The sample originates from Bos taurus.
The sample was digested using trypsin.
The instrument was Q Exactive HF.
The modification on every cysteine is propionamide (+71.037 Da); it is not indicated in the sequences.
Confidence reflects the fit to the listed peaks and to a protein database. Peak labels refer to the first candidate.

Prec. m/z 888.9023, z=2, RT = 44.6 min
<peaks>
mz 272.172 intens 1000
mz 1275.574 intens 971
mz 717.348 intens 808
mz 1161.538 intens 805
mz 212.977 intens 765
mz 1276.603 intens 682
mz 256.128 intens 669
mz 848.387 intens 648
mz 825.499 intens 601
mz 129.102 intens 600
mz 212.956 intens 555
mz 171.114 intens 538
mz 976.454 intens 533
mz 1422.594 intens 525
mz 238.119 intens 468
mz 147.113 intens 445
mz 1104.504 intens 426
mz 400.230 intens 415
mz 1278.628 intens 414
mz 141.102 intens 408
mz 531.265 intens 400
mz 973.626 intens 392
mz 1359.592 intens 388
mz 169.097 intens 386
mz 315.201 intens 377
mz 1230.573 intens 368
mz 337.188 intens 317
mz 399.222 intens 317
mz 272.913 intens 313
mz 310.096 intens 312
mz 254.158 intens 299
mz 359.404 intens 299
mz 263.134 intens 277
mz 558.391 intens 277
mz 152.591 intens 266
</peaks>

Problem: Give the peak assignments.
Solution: y2 +PR at 272.172 | y3 +Q at 400.230 | y4 +M at 531.265 | y5 +W at 717.348 | y6 +M at 848.387 | y7 +Q at 976.454 | y9 +GA at 1104.504 | y10 +G at 1161.538 | y11 +N at 1275.574 | y12 +M(+15.99) at 1422.594 | b2 +AP at 169.097 | b3 +S at 256.128 | y2-H2O at 254.158 | b3-H2O at 238.119 | b4-H2O at 337.188 | a2 at 141.102

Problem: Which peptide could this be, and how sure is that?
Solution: APSVM(+15.99)NGGAQMWMQPR (prob. 0.99)

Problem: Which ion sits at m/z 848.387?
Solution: Peak at m/z 848.387, assigned y6: the last 6 residues (MWMQPR), charge 1+.

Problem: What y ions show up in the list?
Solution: y2, y3, y4, y5, y6, y7, y9, y10, y11 and y12.

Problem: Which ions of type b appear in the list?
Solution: b2 and b3.